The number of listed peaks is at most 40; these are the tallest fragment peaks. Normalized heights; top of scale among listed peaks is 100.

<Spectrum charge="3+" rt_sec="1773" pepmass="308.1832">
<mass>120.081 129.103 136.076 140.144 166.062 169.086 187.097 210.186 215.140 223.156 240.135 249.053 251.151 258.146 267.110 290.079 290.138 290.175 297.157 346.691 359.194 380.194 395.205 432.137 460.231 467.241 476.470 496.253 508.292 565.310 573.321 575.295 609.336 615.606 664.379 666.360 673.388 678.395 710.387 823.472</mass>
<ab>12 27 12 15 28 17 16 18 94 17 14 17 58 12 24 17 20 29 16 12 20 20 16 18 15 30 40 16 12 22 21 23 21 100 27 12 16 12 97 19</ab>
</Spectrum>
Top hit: VLHEKTPV
Posterior probability: 95%
Mods: none
Molecular formula: C42H71N11O12
Matched intensity: 33%
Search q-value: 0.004
Neutral mass: 921.528 Da
Residues the ladder does not order: K5-T6, P7-V8
Explained peaks: 710.387 y6, 215.140 y2, 573.321 y5, 359.194 int EKT, 380.194 int LHE, 823.472 y7, 395.205 int HEK, 496.253 int HEKT, 240.135 b4++, 346.691 y6-H2O++, 508.292 int LHEK

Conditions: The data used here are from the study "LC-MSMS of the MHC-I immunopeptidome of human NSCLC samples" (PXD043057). Source species: Homo sapiens. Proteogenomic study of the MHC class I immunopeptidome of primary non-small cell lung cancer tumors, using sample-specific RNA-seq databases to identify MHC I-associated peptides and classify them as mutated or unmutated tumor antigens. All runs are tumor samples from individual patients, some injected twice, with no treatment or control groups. Sample details: material: lung tumor tissue; clinical group: non-small cell lung carcinoma; extract: MHC class I immunoprecipitation (W6/32), eluted peptides. The samples were not digested with a protease. The experiment used orbitrap as its mass spectrometer.